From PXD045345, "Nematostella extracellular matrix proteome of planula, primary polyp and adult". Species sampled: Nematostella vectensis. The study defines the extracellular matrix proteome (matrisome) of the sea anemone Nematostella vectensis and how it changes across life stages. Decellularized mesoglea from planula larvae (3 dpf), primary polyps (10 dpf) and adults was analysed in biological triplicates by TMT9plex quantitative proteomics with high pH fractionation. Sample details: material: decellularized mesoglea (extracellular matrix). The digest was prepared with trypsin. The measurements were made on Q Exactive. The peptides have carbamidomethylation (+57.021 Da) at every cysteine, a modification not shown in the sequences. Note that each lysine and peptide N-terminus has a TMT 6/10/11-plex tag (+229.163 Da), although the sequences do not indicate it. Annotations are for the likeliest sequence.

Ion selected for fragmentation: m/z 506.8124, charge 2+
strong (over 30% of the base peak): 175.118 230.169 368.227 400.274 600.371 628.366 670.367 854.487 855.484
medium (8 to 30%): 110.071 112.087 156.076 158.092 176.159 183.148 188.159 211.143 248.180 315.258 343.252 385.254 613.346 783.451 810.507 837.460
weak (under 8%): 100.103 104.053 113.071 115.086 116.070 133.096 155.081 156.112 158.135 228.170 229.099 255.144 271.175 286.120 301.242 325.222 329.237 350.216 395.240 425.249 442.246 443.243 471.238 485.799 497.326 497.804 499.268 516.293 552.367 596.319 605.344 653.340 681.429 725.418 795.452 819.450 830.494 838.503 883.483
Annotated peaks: 175.118 -> y(1); 385.254 -> y(3); 516.293 -> y(4); 613.346 -> y(5); 670.367 -> y(6); 343.252 -> b(1); 400.274 -> b(2); 497.326 -> b(3); 628.366 -> b(4); 725.418 -> b(5); 838.503 -> b(6); 158.092 -> y(1)-NH3; 271.175 -> y(2)-NH3; 368.227 -> y(3)-NH3; 499.268 -> y(4)-NH3; 596.319 -> y(5)-NH3; 653.340 -> y(6)-NH3; 315.258 -> a(1); 600.371 -> a(4); 810.507 -> a(6); 497.804 -> precursor-H2O²⁺; 155.081 -> int GP; 183.148 -> int PL-CO; 211.143 -> int PL; 229.099 -> int PM; 286.120 -> int GPM; 104.053 -> imm(M); 112.087 -> imm(R-NH3); 230.169 -> whole tag
Candidate: LGPMPLR (prob. 99%)
Elemental formula: C43[13C]4H82N11[15N]O10S
Calculated mass: 1011.6102 Da
Precursor mass error: +0.0 ppm
Backbone bonds with an ion: 6 of 6
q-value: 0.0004
Source protein: Alpha-2-macroglobulin domain-containing protein (NEMVEDRAFT_v1g129727, A7SSC0)
Protein positions: 136-142
Organism: Nematostella vectensis
Measured neutral mass: 1011.610 Da